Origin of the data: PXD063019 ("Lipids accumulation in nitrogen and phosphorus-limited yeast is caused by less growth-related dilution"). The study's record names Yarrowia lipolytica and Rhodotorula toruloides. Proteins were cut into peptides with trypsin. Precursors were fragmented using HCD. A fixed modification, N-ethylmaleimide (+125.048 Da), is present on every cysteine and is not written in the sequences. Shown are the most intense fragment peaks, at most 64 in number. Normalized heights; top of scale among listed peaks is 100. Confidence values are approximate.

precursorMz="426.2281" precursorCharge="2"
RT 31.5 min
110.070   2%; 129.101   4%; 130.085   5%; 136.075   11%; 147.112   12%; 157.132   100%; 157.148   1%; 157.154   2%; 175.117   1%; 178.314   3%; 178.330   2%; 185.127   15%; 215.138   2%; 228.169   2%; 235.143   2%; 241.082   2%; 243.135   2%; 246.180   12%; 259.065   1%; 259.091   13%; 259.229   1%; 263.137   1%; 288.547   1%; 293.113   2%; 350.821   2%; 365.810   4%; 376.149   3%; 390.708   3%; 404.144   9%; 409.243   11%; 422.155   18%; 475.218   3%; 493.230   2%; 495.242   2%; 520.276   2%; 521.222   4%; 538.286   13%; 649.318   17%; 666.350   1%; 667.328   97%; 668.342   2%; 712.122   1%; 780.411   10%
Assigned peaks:
129.101	y1-18
130.085	y1-17
136.075	Imm-Y
147.112	y1
157.132	a2
185.127	b2
215.138	IE-28 internal
228.169	y2-18
235.143	YV-28 internal
241.082	EE-18 internal
243.135	IE internal
246.180	y2
259.091	EE internal
263.137	YV internal
293.113	EY internal
390.708	y6^2
404.144	EEY-18 internal
409.243	y3
422.155	EEY internal
520.276	y4-18
521.222	EEYV internal
538.286	y4
649.318	y5-18
667.328	y5
780.411	y6
Candidates, best first:
#1 AIEEYVK (firm, 99%)
PTMs: none | Precursor mass error: -2.3 ppm | Cleavages seen: 6 of 6 | Residues whose order the peaks leave open: none